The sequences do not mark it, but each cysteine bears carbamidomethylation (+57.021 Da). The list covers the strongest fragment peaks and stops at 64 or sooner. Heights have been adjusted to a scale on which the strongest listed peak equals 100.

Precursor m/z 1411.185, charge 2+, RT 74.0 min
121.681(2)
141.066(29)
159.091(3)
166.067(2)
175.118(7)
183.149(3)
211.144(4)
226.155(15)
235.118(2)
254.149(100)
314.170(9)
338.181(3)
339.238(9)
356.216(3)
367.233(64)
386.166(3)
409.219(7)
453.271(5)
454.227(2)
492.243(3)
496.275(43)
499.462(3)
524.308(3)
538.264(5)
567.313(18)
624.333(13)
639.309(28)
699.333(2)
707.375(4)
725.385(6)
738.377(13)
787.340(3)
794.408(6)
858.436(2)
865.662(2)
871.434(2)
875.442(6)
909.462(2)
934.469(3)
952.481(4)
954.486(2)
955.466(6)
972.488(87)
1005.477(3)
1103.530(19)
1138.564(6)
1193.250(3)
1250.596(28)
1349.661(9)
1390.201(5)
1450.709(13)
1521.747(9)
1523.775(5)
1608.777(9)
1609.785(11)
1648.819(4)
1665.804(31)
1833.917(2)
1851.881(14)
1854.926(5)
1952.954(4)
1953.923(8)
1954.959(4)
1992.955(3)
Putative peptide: (+43.01)-PLLEAGTSGTWGSATVFMPHVTEAYR
Assignment confidence: firm, 99%
Formula: C126H189N33O39S
Theoretical neutral mass: 2820.3541 Da
Taxon: Homo sapiens
Labelled peaks:
| m/z | ion |
|---|---|
| 141.066 | b1 |
| 159.091 | imm. W |
| 175.118 | y1 |
| 226.155 | a2 |
| 235.118 | int(PH) |
| 254.149 | b2 |
| 314.170 | int(LEA) |
| 338.181 | y2 |
| 339.238 | a3 |
| 356.216 | int(LLE) |
| 367.233 | b3 |
| 409.219 | y3 |
| 496.275 | b4 |
| 538.264 | y4 |
| 567.313 | b5 |
| 624.333 | b6 |
| 639.309 | y5 |
| 707.375 | b7-H2O |
| 725.385 | b7 |
| 738.377 | y6 |
| 794.408 | b8-H2O |
| 875.442 | y7 |
| 954.486 | y8-H2O |
| 955.466 | y8-NH3 |
| 972.488 | y8 |
| 1005.477 | y18 2+ |
| 1103.530 | y9 |
| 1250.596 | y10 |
| 1349.661 | y11 |
| 1450.709 | y12 |
| 1521.747 | y13 |
| 1608.777 | y14 |
| 1609.785 | y14 isotope |
| 1665.804 | y15 |
| 1851.881 | y16 |

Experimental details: Sampled organism(s): Homo sapiens. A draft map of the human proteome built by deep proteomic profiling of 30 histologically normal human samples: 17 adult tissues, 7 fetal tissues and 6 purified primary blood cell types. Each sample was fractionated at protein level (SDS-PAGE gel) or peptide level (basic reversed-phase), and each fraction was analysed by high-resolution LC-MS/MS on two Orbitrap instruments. The sample: clinical group: histologically normal; time: adult; material: monocytes; extract: basic reversed-phase peptide fractionation; method: basic reversed-phase fractionation, LTQ Orbitrap Elite; fraction: 05. Digestion enzyme: trypsin. Fragmentation: HCD.